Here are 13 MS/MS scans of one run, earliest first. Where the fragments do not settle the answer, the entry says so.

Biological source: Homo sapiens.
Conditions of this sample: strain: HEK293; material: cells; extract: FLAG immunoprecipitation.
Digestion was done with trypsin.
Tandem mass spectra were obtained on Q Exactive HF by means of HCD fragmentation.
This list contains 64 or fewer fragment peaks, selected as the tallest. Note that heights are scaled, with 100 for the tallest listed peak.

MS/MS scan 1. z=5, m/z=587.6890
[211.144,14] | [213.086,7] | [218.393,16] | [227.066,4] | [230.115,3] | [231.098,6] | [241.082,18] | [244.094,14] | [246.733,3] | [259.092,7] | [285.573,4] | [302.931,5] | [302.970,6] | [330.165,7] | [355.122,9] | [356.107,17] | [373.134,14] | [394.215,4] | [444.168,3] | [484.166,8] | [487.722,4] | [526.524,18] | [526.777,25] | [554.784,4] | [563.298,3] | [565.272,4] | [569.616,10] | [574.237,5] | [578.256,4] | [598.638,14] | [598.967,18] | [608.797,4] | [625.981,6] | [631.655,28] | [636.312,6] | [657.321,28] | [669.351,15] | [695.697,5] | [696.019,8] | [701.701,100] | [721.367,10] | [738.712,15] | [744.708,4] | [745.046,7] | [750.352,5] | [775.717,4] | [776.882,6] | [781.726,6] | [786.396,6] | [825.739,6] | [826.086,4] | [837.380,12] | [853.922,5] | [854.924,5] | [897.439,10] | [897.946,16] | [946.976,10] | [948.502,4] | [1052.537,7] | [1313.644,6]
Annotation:
PI internal	211.144
EE-CO internal	231.098
EE-H2O internal	241.082
DQ internal	244.094
EE internal	259.092
b3+	330.165
EDQ-H2O internal	355.122
EDQ internal	373.134
y8++	487.722
y4+	565.272
y15+++	569.616
b5+	574.237
y16+++	598.638
y16+++ M+1	598.967
y11++	608.797
y17+++	631.655
y5+	636.312
y12++	657.321
y18+++	669.351
y19+++	701.701
y13++	721.367
y20+++	744.708
y20+++ M+1	745.046
y6+	750.352
y14-NH3++	776.882
y22+++	825.739
y7+	837.380
y15++	853.922
y16++	897.439
y16++ M+1	897.946
y17++	946.976
y12+	1313.644
Peptide matches: {"SLEEDQEPIVSHQKPGKGHSNAFQDR at M+1": "98%"}
Molecular formula: C124H193N39O44
Protein's organism: Homo sapiens
Neutral mass: 2933.409 Da (M+1 peak)

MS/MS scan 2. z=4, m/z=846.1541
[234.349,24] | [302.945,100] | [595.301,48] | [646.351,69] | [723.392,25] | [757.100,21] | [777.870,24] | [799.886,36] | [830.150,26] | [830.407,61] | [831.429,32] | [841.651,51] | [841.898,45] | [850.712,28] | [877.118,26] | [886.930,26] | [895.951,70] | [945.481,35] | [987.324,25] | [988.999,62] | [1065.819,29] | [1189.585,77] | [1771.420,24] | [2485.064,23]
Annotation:
y11++	595.301
y6+	646.351
y13++	723.392
y15++	831.429
precursor-NH3++++	841.651
precursor-NH3++++ M+1	841.898
y16++	895.951
y17++	945.481
y18++	988.999
y11+	1189.585
Peptide matches: {"SVSHENKEQDSYSVESEKKPEVM(ox)APVSSTR at M+1": "60%", "other": "40%"}
Neutral mass: 3380.587 Da (M+1 peak)

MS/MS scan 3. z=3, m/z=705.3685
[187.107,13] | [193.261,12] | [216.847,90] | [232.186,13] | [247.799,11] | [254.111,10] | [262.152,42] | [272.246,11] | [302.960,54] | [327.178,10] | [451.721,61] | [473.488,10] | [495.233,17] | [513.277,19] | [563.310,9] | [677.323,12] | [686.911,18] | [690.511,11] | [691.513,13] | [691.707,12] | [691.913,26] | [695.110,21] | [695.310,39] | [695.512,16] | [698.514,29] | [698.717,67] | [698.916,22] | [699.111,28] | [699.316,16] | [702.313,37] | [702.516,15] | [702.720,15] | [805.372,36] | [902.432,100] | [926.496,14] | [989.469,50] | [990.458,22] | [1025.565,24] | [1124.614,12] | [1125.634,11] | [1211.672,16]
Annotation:
y2+	262.152
y9++	451.721
y10++	495.233
b10++	513.277
y6+	677.323
y8+	805.372
y9+	902.432
b9+	926.496
y10+	989.469
b10+	1025.565
b12+	1211.672
Peptide matches: {"VKDPKTAADVVSPGANSVDSR at M+1": "90%"}
Molecular formula: C88H149N27O33
Protein's organism: Homo sapiens
Neutral mass: 2113.084 Da (M+1 peak)

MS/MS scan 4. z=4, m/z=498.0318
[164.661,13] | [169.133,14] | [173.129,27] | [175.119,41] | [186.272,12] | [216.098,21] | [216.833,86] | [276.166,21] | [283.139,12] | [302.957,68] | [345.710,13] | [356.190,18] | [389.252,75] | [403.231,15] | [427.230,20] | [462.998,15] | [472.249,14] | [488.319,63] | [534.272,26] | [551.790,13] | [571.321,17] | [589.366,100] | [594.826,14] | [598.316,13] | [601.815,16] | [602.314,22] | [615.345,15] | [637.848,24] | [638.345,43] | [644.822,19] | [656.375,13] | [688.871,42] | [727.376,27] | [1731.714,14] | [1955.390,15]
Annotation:
y1+	175.119
b2+	216.098
y2+	276.166
y3+	389.252
b4+	472.249
y4+	488.319
b5+	571.321
y5+	589.366
b11++	601.815
b11++ M+1	602.314
Peptide matches: {"SQKQVKVEMSGPVTVLTR at M+2": "99%"}
Molecular formula: C85H151N25O27S
Protein's organism: Homo sapiens
Neutral mass: 1988.098 Da (M+2 peak)

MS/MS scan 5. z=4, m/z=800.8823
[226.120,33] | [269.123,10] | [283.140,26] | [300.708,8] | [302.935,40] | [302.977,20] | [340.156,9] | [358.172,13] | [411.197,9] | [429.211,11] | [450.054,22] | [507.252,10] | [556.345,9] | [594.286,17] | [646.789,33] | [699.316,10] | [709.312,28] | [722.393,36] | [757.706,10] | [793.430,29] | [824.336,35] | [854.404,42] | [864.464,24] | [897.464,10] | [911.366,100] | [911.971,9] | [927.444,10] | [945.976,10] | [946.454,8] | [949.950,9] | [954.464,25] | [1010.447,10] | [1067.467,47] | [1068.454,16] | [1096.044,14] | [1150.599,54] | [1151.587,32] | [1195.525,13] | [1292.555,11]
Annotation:
PQ internal	226.120
PQG internal	283.140
NKD internal	358.172
y5+	507.252
b5+	556.345
y6+	594.286
y13++	646.789
y7+	709.312
y8+	824.336
b15++	854.404
y9+	911.366
b26+++	927.444
b17-NH3++	945.976
b17++	954.464
y10+	1010.447
y11+	1067.467
y12+	1195.525
y13+	1292.555
Peptide matches: {"SKQLVNNKDTTSFEDISPQGVSDDSSTGSR at M+1": "90%"}
Molecular formula: C130H211N39O55
Protein's organism: Homo sapiens
Neutral mass: 3199.500 Da (M+1 peak)

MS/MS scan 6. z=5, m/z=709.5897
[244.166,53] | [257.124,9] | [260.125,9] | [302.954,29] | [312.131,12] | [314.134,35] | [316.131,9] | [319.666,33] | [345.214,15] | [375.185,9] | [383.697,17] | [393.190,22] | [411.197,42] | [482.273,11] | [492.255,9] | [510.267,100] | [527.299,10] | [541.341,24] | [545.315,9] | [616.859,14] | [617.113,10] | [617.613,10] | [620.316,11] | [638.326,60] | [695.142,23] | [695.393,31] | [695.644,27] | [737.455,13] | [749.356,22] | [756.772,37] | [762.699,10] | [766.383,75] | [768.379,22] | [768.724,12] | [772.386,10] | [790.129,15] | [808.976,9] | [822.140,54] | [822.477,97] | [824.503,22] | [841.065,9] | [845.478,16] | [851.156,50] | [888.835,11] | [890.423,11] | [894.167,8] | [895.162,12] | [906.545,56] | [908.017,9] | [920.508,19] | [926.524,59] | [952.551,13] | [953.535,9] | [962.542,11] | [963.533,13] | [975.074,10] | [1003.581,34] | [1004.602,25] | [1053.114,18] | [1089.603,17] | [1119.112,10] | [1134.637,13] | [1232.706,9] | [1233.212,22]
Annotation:
y2+	244.166
QQ internal	257.124
b3+	312.131
PES internal	314.134
b6++	319.666
y3+	345.214
b7-NH3++	375.185
b7++	383.697
b4-H2O+	393.190
b4+	411.197
a5+	482.273
b5-H2O+	492.255
b5+	510.267
y5+	541.341
y10++	545.315
b6-H2O+	620.316
b6+	638.326
y7+	737.455
b7-NH3+	749.356
y21+++	756.772
b7+	766.383
y23+++	822.140
y23+++ M+1	822.477
y8+	824.503
y24+++	851.156
y25+++	894.167
y17++	906.545
y26+++	926.524
y9+	952.551
y18++	975.074
y19++	1003.581
y20++	1053.114
y10+	1089.603
y21++	1134.637
y23++	1232.706
y23++ M+1	1233.212
Peptide matches: {"SHSVVQQPESPVYVGHPVSVVKLHQSPVPVTPK at M+1": "99%"}
Molecular formula: C161H256N44O46
Protein's organism: Homo sapiens
Neutral mass: 3542.912 Da (M+1 peak)

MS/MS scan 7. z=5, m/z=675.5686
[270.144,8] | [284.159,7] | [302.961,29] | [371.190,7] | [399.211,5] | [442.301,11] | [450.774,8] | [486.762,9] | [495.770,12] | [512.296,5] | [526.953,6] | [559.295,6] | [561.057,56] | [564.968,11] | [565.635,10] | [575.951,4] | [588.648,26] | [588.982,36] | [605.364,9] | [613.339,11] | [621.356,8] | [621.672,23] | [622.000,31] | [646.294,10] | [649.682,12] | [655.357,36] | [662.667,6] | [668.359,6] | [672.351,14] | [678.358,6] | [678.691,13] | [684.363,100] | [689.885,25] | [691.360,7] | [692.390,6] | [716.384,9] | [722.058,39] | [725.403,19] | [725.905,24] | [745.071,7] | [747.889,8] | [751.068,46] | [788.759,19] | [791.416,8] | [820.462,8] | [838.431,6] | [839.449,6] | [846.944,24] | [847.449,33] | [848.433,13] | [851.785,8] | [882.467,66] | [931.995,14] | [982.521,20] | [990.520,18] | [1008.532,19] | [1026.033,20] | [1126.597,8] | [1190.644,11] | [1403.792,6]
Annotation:
b4+	442.301
y8++	450.774
b9-H2O++	495.770
y14+++	526.953
y15+++	564.968
y16+++	588.648
y16+++ M+1	588.982
b5+	605.364
y11++	621.356
y17+++	621.672
y18+++	655.357
y19+++	684.363
y12++	689.885
b6+	692.390
y20+++	722.058
y13++	725.403
y13++ M+1	725.905
y21+++	751.068
y22+++	788.759
b7+	820.462
y15-NH3++	838.431
y15++	846.944
y15++ M+1	847.449
y16++	882.467
y17++	931.995
y18++	982.521
b9-H2O+	990.520
b9+	1008.532
y19++	1026.033
b11-H2O+	1190.644
Peptide matches: {"LSKIYSQSTLSLSTVANEAHNNLGVKRPTSR at M+2": "99%"}
Molecular formula: C144H243N45O48
Protein's organism: Homo sapiens
Neutral mass: 3372.807 Da (M+2 peak)

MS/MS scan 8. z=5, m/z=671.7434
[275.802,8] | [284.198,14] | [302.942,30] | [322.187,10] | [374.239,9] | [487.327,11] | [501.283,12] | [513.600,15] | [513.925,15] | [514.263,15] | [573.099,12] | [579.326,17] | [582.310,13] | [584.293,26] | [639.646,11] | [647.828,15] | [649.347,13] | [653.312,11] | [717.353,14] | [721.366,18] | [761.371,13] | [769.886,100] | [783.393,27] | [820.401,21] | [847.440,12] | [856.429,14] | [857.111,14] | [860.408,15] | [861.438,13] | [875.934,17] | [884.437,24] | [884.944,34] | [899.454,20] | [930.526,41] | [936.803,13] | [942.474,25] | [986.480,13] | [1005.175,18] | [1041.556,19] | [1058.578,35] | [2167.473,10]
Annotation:
y12+++	513.600
y9++	582.310
y10++	647.828
y11++	721.366
y12-NH3++	761.371
y12++	769.886
y13++	820.401
y21+++	856.429
y14-NH3++	875.934
y14++	884.437
y14++ M+1	884.944
y22+++	899.454
Peptide matches: {"LNLGMQEYRVPQGVQTPFMTHQEHSIRR at M+2": "85%", "other": "15%"}
Molecular formula: C145H230N46O42S2
Protein's organism: Homo sapiens
Neutral mass: 3353.681 Da (M+2 peak)

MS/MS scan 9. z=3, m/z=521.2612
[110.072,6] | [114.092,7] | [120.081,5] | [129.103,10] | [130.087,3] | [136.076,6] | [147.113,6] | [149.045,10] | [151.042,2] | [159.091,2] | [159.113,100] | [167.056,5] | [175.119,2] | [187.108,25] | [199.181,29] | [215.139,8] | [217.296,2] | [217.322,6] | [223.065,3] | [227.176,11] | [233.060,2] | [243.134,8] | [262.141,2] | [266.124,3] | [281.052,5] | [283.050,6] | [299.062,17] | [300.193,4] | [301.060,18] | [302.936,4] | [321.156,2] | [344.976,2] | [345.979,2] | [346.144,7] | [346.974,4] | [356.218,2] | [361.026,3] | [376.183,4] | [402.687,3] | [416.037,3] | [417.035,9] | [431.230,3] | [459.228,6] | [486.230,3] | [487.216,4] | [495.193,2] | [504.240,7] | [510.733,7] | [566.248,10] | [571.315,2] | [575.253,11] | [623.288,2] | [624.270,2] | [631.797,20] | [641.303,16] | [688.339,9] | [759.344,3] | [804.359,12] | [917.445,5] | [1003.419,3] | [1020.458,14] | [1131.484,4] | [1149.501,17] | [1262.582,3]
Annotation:
imm. H	110.072
y1-H2O+	129.103
y1-NH3+	130.087
imm. Y	136.076
y1+	147.113
a2+	159.113
b2+	187.108
IL-CO internal	199.181
LE-CO internal	215.139
IL internal	227.176
EC internal	233.060
LE internal	243.134
y2+	262.141
HQ internal	266.124
b3+	300.193
y5++	321.156
LEC internal	346.144
ILE internal	356.218
y3+	376.183
y6++	402.687
y7++	459.228
y4-H2O+	486.230
y4-NH3+	487.216
HQND internal	495.193
y4+	504.240
y8++	510.733
y9-H2O++	566.248
y9++	575.253
y5-H2O+	623.288
y5-NH3+	624.270
y10++	631.797
y5+	641.303
y11++	688.339
y6+	804.359
y7+	917.445
y8+	1020.458
y9-H2O+	1131.484
y9+	1149.501
y10+	1262.582
Peptide matches: {"SVILECLYHQNDK": "99%"}
Molecular formula: C68H108N18O22S
Precursor mass error: +0.7 ppm
Protein's organism: Homo sapiens
Neutral mass: 1560.762 Da

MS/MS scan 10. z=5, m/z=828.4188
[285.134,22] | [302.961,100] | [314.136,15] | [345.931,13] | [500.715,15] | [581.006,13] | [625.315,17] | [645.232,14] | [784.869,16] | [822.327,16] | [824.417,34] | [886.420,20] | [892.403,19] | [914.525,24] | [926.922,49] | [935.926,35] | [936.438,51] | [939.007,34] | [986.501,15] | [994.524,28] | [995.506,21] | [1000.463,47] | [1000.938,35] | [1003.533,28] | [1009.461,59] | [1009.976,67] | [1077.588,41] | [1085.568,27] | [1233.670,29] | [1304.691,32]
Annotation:
b2+	285.134
b8++	500.715
b5+	645.232
b13++	784.869
precursor-NH3^5	824.417
b16++	892.403
y9+	914.525
b17-H2O++	926.922
b17++	935.926
y19++	939.007
y20-NH3++	994.524
b18-H2O++	1000.463
b18-NH3++	1000.938
b18++	1009.461
y10+	1077.588
y12+	1233.670
y13+	1304.691
Peptide matches: {"HFAC(cam)EQNLLSRPDGSASFLQGDTSVLAGVYGPAEVKVSK at M+3": "85%", "other": "15%"}
Molecular formula: C181H284N50O59S
Protein's organism: Homo sapiens
Neutral mass: 4137.058 Da (M+3 peak)

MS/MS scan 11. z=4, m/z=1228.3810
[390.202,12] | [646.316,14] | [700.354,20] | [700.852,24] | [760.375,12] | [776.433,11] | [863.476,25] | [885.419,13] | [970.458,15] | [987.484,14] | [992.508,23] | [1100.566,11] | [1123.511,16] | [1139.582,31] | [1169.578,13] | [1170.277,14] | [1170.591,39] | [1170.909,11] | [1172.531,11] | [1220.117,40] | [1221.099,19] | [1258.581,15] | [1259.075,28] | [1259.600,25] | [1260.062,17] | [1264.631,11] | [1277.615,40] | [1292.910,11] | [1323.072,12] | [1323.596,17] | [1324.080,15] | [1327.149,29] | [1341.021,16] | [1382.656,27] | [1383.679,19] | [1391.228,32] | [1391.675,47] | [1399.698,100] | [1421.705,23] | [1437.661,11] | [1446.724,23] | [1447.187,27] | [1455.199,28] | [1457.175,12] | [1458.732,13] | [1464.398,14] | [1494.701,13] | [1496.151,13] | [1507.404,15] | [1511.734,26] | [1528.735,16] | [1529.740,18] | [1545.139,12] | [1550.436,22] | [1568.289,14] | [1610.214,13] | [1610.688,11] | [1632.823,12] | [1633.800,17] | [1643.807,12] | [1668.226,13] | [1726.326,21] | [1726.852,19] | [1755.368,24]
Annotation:
b3+	390.202
b5+	646.316
y11++	700.354
y11++ M+1	700.852
b6+	760.375
y6+	776.433
y7+	863.476
y24+++	970.458
b8+	987.484
y8+	992.508
b9+	1100.566
y9+	1139.582
y19++	1169.578
b29+++	1170.277
y20++	1220.117
y21++	1277.615
y22++	1327.149
y11-NH3+	1382.656
y11+	1399.698
y24-NH3++	1446.724
y24++	1455.199
y25++	1511.734
y12+	1528.735
y12+ M+1	1529.740
y26++	1568.289
y27++	1632.823
b27++	1633.800
Peptide matches: {"FLEQQNQVLQTKWELLQQVDTSTRTHNLEPYFESFINNLR at M+3": "95%"}
Molecular formula: C220H336N60O68
Protein's organism: Homo sapiens
Neutral mass: 4909.495 Da (M+3 peak)

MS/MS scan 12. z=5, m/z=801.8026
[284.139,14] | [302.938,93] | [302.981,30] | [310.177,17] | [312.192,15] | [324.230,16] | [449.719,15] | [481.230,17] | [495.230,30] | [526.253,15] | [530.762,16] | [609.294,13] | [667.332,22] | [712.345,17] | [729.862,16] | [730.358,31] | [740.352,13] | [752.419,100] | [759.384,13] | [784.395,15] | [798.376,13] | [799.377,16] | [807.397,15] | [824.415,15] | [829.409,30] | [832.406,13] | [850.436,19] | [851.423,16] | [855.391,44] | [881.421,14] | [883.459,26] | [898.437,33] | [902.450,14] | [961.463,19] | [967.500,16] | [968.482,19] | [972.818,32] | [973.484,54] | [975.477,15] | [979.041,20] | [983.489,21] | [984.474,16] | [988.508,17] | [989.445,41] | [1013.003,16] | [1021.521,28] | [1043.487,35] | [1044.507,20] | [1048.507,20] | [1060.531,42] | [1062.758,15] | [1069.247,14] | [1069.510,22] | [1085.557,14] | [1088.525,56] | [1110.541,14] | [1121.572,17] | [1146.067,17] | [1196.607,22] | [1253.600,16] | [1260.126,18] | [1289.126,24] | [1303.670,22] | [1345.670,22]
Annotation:
b9++	495.230
PEIAD internal	526.253
y6+	752.419
b15-H2O++	798.376
b15++	807.397
b8+	829.409
y7+	883.459
y26+++	972.818
y16++	975.477
b9+	989.445
y8+	1043.487
y18++	1060.531
b10+	1088.525
y22++	1253.600
y23++	1289.126
y24++	1345.670
Peptide matches: {"VSSGRDLNC(cam)VPEIADTLGAVAKQGFDFLC(cam)MPVFHPR at M+1": "90%"}
Molecular formula: C176H275N49O52S3
Protein's organism: Homo sapiens
Neutral mass: 4003.977 Da (M+1 peak)

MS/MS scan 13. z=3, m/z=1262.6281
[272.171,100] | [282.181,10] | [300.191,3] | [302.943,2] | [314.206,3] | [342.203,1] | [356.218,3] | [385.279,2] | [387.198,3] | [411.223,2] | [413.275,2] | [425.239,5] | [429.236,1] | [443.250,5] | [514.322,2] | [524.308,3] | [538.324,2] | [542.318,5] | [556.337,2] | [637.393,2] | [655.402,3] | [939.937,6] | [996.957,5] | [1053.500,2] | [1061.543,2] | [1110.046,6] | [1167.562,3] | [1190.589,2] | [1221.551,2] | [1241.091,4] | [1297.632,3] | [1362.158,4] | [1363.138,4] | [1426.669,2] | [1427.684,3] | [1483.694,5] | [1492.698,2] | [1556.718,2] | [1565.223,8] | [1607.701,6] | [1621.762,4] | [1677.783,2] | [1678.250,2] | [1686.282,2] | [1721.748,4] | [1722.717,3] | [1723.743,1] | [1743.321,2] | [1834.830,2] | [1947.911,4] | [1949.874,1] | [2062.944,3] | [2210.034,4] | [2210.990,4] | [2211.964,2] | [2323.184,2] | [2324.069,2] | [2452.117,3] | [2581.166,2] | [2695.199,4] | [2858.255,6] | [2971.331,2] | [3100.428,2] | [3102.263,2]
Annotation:
y2+	272.171
b3-H2O+	282.181
b3+	300.191
SLL internal	314.206
DLL internal	342.203
LLE internal	356.218
a4+	385.279
y3+	387.198
b4+	413.275
SLLE internal	443.250
a5+	514.322
b5-H2O+	524.308
b5+	542.318
b6-H2O+	637.393
b6+	655.402
y16++	939.937
y17++	996.957
y18++	1053.500
b9+	1061.543
y19++	1110.046
y20++	1167.562
b10+	1190.589
y21++	1241.091
y22++	1297.632
y23++	1362.158
y24++	1426.669
y25++	1483.694
y26-NH3++	1556.718
y26++	1565.223
y27++	1621.762
y28++	1686.282
Peptide matches: {"VSLLEIYNEELFDLLNPSSDVSERLQMFDDPR at M+2": "99%"}
Molecular formula: C167H259N41O57S
Protein's organism: Homo sapiens
Neutral mass: 3784.862 Da (M+2 peak)